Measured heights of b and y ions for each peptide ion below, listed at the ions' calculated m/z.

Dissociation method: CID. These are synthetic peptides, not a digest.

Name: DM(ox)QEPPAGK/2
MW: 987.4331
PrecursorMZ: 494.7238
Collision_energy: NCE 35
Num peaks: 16
204.13 10 y2
235.14 1 y5^2
263.07 21 b2
275.17 3 y3
299.66 3 y6^2
363.69 3 y7^2
372.22 6 y4
391.13 8 b3
437.21 7 y8^2
469.28 100 y5
520.17 57 b4
598.32 16 y6
617.22 2 b5
726.38 35 y7
785.31 21 b7
842.33 8 b8

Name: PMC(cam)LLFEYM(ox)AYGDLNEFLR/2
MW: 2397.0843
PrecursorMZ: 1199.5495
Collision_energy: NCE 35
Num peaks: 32
389.13 9 b3
435.27 11 y3
502.22 16 b4
564.31 11 y4
599.30 2 y10^2
615.30 22 b5
678.36 18 y5
754.35 1 y12^2
762.37 21 b6
791.44 41 y6
891.41 33 b7
892.40 21 y14^2
906.47 20 y7
963.49 100 y8
1005.49 1 y16^2
1054.47 24 b8
1085.50 7 y17^2
1126.55 67 y9
1151.02 8 y18^2
1201.51 1 b9
1272.55 16 b10
1344.63 23 y11
1435.61 28 b11
1492.63 4 b12
1507.69 34 y12
1607.66 12 b13
1636.73 30 y13
1720.74 14 b14
1783.80 18 y14
1834.78 6 b15
1896.88 4 y15
1963.83 1 b16

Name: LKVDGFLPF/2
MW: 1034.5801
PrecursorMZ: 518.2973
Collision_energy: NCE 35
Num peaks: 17
166.09 1 y1
242.19 12 b2
257.16 1 b5^2
263.14 72 y2
341.25 2 b3
376.22 12 y3
387.23 5 b7^2
435.76 10 b8^2
456.28 8 b4
513.30 1 b5
580.31 2 y5
660.37 13 b6
695.34 2 y6
773.46 100 b7
794.41 34 y7
870.51 1 b8
922.50 2 y8

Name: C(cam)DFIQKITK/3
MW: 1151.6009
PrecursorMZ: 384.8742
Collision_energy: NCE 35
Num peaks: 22
147.11 13 y1
181.13 3 y3^2
245.17 26 y4^2
248.16 18 y2
276.06 18 b2
309.20 24 y5^2
361.24 49 y3
365.74 90 y6^2
396.69 3 b6^2
423.13 22 b3
439.28 100 y7^2
453.23 10 b7^2
489.34 32 y4
496.79 68 y8^2
503.75 24 b8^2
536.22 17 b4
617.40 10 y5
664.28 7 b5
730.48 2 y6
792.37 3 b6
877.55 1 y7
905.45 2 b7

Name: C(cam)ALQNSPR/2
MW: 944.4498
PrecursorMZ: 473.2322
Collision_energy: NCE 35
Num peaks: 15
175.12 7 y1
232.08 54 b2
237.13 1 y4^2
272.17 59 y2
301.16 3 y5^2
345.16 85 b3
357.70 9 y6^2
359.20 34 y3
393.22 2 y7^2
587.26 9 b5
601.31 89 y5
674.29 8 b6
714.39 100 y6
771.35 1 b7
785.43 6 y7

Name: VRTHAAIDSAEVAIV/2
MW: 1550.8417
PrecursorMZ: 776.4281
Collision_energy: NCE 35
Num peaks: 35
231.17 1 y2
256.18 1 b2
302.21 1 y3
357.22 1 b3
375.22 1 b7^2
401.28 1 y4
432.74 1 b8^2
476.25 1 b9^2
494.28 1 b4
511.77 1 b10^2
530.32 1 y5
565.32 1 b5
576.29 5 b11^2
601.36 1 y6
625.83 21 b12^2
636.36 1 b6
661.35 83 b13^2
688.39 1 y7
717.89 100 b14^2
726.89 1 y14^2
749.44 4 b7
803.41 1 y8
864.47 3 b8
916.50 1 y9
951.50 1 b9
987.54 1 y10
1022.54 1 b10
1058.57 1 y11
1151.58 2 b11
1195.63 1 y12
1250.65 2 b12
1296.68 1 y13
1321.69 2 b13
1434.77 1 b14
1452.78 1 y14

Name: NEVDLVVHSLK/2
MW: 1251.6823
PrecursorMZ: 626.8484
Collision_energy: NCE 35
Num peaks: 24
244.09 34 b2
260.20 3 y2
292.18 1 y5^2
341.72 1 y6^2
343.16 33 b3
347.23 21 y3
398.26 3 y7^2
458.19 17 b4
484.29 36 y4
497.25 2 b9^2
505.31 42 y9^2
569.83 21 y10^2
571.27 17 b5
583.36 51 y5
670.34 14 b6
682.42 43 y6
769.41 11 b7
795.51 36 y7
906.47 19 b8
910.54 100 y8
993.50 6 b9
1009.60 68 y9
1106.58 9 b10
1138.65 10 y10

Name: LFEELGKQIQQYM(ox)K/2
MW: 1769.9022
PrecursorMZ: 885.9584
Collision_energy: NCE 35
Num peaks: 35
261.16 6 b2
294.15 11 y2
390.20 9 b3
409.23 2 b7^2
457.21 26 y3
473.26 4 b8^2
519.24 34 b4
541.79 5 y8^2
570.30 4 y9^2
585.27 25 y4
593.83 2 b10^2
626.84 19 y10^2
632.33 36 b5
657.86 10 b11^2
689.35 15 b6
691.36 39 y11^2
713.33 41 y5
739.39 23 b12^2
755.88 50 y12^2
812.91 10 b13^2
817.45 25 b7
826.41 37 y6
829.42 26 y13^2
945.50 37 b8
954.47 50 y7
1058.59 62 b9
1082.57 32 y8
1139.59 100 y9
1186.65 48 b10
1252.67 30 y10
1314.71 34 b11
1381.71 8 y11
1477.77 31 b12
1510.76 6 y12
1624.80 7 b13

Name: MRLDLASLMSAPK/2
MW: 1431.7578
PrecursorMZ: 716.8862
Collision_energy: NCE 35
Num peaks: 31
244.17 26 y2
288.15 3 b2
315.20 4 y3
367.20 1 y7^2
394.21 1 b7^2
401.23 2 b3
402.23 7 y4
450.75 2 b8^2
459.26 1 y9^2
516.26 31 b4
516.27 31 b9^2
533.28 7 y5
559.79 2 b10^2
573.32 1 y11^2
595.31 2 b11^2
629.34 5 b5
646.36 5 y6
651.37 2 y12^2
700.38 13 b6
733.39 5 y7
787.41 9 b7
804.43 8 y8
900.50 17 b8
917.51 27 y9
1031.54 16 b9
1032.54 11 y10
1118.57 14 b10
1145.62 10 y11
1189.61 100 b11
1286.66 1 b12
1301.72 1 y12

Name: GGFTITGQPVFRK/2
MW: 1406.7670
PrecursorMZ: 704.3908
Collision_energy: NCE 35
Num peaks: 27
262.12 2 b3
303.21 4 y2
363.17 10 b4
416.25 1 y7^2
450.28 10 y3
466.77 5 y8^2
476.25 7 b5
523.31 11 y9^2
549.35 4 y4
573.84 22 y10^2
577.30 7 b6
631.34 4 b12^2
634.32 2 b7
646.40 79 y5
647.37 28 y11^2
675.88 3 y12^2
762.38 7 b8
774.46 12 y6
831.48 61 y7
859.43 1 b9
932.53 100 y8
958.50 3 b10
1045.62 17 y9
1105.57 3 b11
1146.66 5 y10
1261.67 5 b12
1293.73 1 y11

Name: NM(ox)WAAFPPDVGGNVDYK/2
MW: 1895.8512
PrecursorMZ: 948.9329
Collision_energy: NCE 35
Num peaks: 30
310.18 1 y2
425.20 1 y3
426.22 1 y8^2
448.16 3 b3
519.20 4 b4
590.24 3 b5
654.32 2 y12^2
689.84 2 y13^2
695.34 1 y6
725.35 2 y14^2
737.31 27 b6
752.36 7 y7
818.39 6 y15^2
834.36 4 b7
851.43 6 y8
891.91 4 y16^2
931.41 20 b8
966.45 1 y9
1046.44 2 b9
1063.51 3 y10
1145.51 5 b10
1160.56 100 y11
1259.55 1 b12
1307.63 16 y12
1378.66 6 y13
1449.70 3 y14
1472.66 4 b14
1587.69 4 b15
1635.78 2 y15
1750.75 1 b16

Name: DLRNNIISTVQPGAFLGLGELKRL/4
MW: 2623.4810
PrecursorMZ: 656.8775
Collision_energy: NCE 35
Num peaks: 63
193.11 1 b3^2
229.12 1 b2
239.15 1 y6^3
250.13 1 b4^2
288.20 1 y2
307.16 1 b5^2
333.55 1 y9^3
358.23 1 y6^2
363.70 20 b6^2
382.57 1 y10^3
385.22 1 b3
406.25 6 y11^3
416.30 2 y3
420.24 19 b7^2
425.26 1 y12^3
443.28 1 y8^2
457.61 9 y13^3
463.76 2 b8^2
499.26 1 b4
500.30 3 y14^3
514.28 4 b9^2
529.38 1 y4
563.81 10 b10^2
567.00 3 y16^3
573.36 1 y10^2
596.01 18 y17^3
613.31 10 b5
627.84 14 b11^2
633.71 10 y18^3
637.39 3 y12^2
658.42 1 y5
671.40 1 y19^3
676.37 1 b12^2
685.91 73 y13^2
704.88 1 b13^2
709.42 1 y20^3
715.45 1 y6
726.39 24 b6
747.43 1 y21^3
749.94 100 y14^2
779.77 1 b22^3
799.46 23 y22^3
799.47 23 y15^2
828.53 1 y7
831.80 2 b23^3
837.16 1 y23^3
839.47 10 b7
850.00 12 y16^2
870.48 1 b16^2
885.55 2 y8
893.51 97 y17^2
926.51 2 b8
950.06 30 y18^2
955.53 1 b18^2
1006.60 1 y19^2
1027.55 3 b9
1063.62 1 y20^2
1126.62 1 b10
1145.70 1 y10
1198.69 1 y22^2
1216.74 1 y11
1254.68 1 b11
1370.82 1 y13

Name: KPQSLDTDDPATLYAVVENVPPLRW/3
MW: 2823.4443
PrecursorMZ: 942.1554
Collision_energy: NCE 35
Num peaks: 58
286.17 1 y4^2
335.18 1 b6^2
354.21 1 b3
361.20 18 y2
384.23 1 y6^2
441.25 1 b4
441.25 1 y7^2
443.22 1 b8^2
474.28 1 y3
549.26 1 b10^2
554.33 1 b5
555.31 1 y9^2
571.34 2 y4
635.30 1 b12^2
640.36 1 y11^2
668.39 46 y5
669.36 17 b6
691.84 1 b13^2
721.89 1 y12^2
767.46 2 y6
770.40 1 b7
773.38 1 b14^2
778.44 1 y13^2
808.89 3 b15^2
858.43 4 b16^2
864.48 1 y15^2
881.50 2 y7
885.43 2 b8
907.96 3 b17^2
913.00 1 y16^2
970.52 1 y17^2
972.48 2 b18^2
1000.46 1 b9
1010.54 2 y8
1029.50 7 b19^2
1079.04 100 b20^2
1097.51 1 b10
1109.61 1 y9
1127.57 5 b21^2
1168.55 1 b11
1176.09 1 b22^2
1192.61 1 y21^2
1208.68 1 y10
1232.63 79 b23^2
1236.13 1 y22^2
1269.60 1 b12
1279.72 1 y11
1310.68 6 b24^2
1348.68 1 y24^2
1382.68 1 b13
1442.78 1 y12
1545.74 1 b14
1555.86 1 y13
1616.78 1 b15
1715.85 1 b16
1814.92 1 b17
1940.03 1 y17
1943.96 1 b18

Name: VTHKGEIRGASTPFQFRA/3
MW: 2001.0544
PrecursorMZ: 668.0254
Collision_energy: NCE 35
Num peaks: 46
197.12 1 y3^2
201.12 1 b2
233.64 1 b4^2
246.16 1 y2
261.15 1 y4^2
262.15 1 b5^2
338.18 3 b3
383.21 3 y6^2
383.22 3 b7^2
393.22 1 y3
461.27 2 b8^2
466.28 5 b4
477.25 1 y8^2
512.76 1 y9^2
521.28 2 y4
523.30 3 b5
525.30 2 b10^2
541.27 1 y10^2
619.33 8 y11^2
619.34 8 b12^2
652.34 11 b6
667.86 1 b13^2
668.35 1 y5
675.87 20 y12^2
740.39 7 y13^2
741.40 2 b14^2
765.40 11 y6
765.43 11 b7
768.90 100 y14^2
805.43 2 b15^2
832.95 75 y15^2
866.45 3 y7
878.96 2 b16^2
901.48 23 y16^2
921.53 2 b8
952.00 10 y17^2
953.48 4 y8
957.01 3 b17^2
978.55 1 b9
1024.52 1 y9
1049.59 1 b10
1081.54 2 y10
1136.62 1 b11
1237.64 1 y11
1237.66 1 b12
1536.79 1 y14